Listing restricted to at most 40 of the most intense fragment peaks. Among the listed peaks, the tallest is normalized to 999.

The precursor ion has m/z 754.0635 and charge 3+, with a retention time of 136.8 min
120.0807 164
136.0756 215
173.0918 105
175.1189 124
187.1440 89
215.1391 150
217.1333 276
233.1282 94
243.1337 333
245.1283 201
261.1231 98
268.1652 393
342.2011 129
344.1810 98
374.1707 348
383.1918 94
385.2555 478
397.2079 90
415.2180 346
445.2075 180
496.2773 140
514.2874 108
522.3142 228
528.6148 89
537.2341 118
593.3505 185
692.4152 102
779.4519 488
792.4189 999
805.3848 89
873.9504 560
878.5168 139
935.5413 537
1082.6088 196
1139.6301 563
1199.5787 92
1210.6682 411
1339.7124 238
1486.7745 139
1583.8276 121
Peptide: ATIEVYPFEAGFGVSVAHPIR (secure, 99%)
PTMs: none
Molecular formula: C106H158N26O29
Monoisotopic mass: 2259.1688 Da
Intensity explained: 96%
Backbone bonds with an ion: 17 of 20
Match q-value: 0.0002
Source protein: DNA-directed RNA polymerase subunit alpha (rpoA, B9L6T7)
Precursor neutral mass: 2259.169 Da
Order not fixed by the main ion series: A1-T2, I3-E4, P19-I20
Fragment ions:
120.0807 → immonium F
136.0756 → immonium Y
173.0918 → b2
175.1189 → y1
187.1440 → int. TI-CO
215.1391 → int. TI
217.1333 → int. PF-CO
233.1282 → int. YP-CO
243.1337 → int. IE
245.1283 → int. PF
261.1231 → int. YP
268.1652 → b3-H2O
342.2011 → int. IEV
344.1810 → int. TIE
374.1707 → int. PFE
385.2555 → y3
397.2079 → b4-H2O
415.2180 → b4
445.2075 → int. PFEA
496.2773 → b5-H2O
514.2874 → b5
522.3142 → y4
537.2341 → int. YPFE
593.3505 → y5
692.4152 → y6
779.4519 → y7
792.4189 → y15^2+
873.9504 → y16^2+
878.5168 → y8
935.5413 → y9
1082.6088 → y10
1139.6301 → y11
1210.6682 → y12
1339.7124 → y13
1486.7745 → y14
1583.8276 → y15

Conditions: Organism: Nautilia sp. PV-1. The sample: strain: PV-1; material: cells; genome: NZ_CP026530. Enzyme: trypsin. Spectra from Q Exactive HF.